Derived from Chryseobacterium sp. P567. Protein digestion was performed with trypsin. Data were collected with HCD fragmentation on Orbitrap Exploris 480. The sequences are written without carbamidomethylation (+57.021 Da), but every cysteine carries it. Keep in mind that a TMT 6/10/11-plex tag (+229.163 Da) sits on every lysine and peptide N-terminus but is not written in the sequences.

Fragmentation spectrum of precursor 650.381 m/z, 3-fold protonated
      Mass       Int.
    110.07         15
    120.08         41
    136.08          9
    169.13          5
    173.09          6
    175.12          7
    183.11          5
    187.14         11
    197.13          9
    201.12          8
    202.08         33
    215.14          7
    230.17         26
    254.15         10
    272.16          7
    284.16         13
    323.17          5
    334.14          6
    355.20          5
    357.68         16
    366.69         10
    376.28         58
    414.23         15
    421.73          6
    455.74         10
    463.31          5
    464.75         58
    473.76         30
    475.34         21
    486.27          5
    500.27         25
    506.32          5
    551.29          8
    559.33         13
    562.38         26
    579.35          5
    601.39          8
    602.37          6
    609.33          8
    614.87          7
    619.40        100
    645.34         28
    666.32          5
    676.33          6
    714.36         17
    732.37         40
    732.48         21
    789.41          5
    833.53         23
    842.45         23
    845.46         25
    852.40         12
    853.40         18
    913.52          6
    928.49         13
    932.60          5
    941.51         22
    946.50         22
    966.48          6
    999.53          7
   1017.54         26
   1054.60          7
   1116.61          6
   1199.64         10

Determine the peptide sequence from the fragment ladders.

At charge 3+, a precursor m/z of 650.381 gives a neutral mass of 1948.121 Da.

y fragments, read from the C-terminus, starting with one water and one proton (19.018):
y1 376.28: +357.26 = K(+229.16)
y2 475.34: +99.06 = V
y3 562.38: +87.04 = S
y4 619.40: +57.02 = G
y5 732.48: +113.08 = L/I
y6 833.53: +101.05 = T
y7 932.60: +99.07 = V
From the final y ion to the full peptide (MH+): 1016.53 = a stretch of undetermined residues

Stepping through the b ions from the N-terminus, beginning from a proton (1.007):
b? 645.34: +644.33 = a stretch of undetermined residues
b? 732.37: +87.03 = S
b? 845.46: +113.09 = L/I
b? 946.50: +101.04 = T
b? 1017.54: +71.04 = A
b? 1116.61: +99.07 = V

Sequence with mass gaps: [644.33]SLTAVTLGSVK. L is written for L/I.

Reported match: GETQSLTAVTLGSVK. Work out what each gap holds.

644.33 Da is [TMT6plex]-GETQ, whose residues add up to 644.333.
Whole peptide: calculated 1948.125 Da, measured 1948.121.

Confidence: confident, 99%
Interpreted peaks: 173.09 (int. TA) | 183.11 (int. SL-H2O) | 187.14 (int. LT-CO) | 197.13 (int. LT-H2O) | 201.12 (int. SL) | 215.14 (int. LT) | 230.17 (cleaved tag) | 254.15 (int. TAV-H2O) | 272.16 (int. TAV) | 376.28 (y1) | 475.34 (y2) | 562.38 (y3) | 601.39 (y4-H2O) | 602.37 (y4-NH3) | 619.40 (y4) | 645.34 (b4) | 714.36 (b5-H2O) | 732.37 (b5) | 732.48 (y5) | 833.53 (y6) | 845.46 (b6) | 928.49 (b7-H2O) | 932.60 (y7) | 946.50 (b7) | 999.53 (b8-H2O) | 1017.54 (b8) | 1116.61 (b9) | 1199.64 (b10-H2O)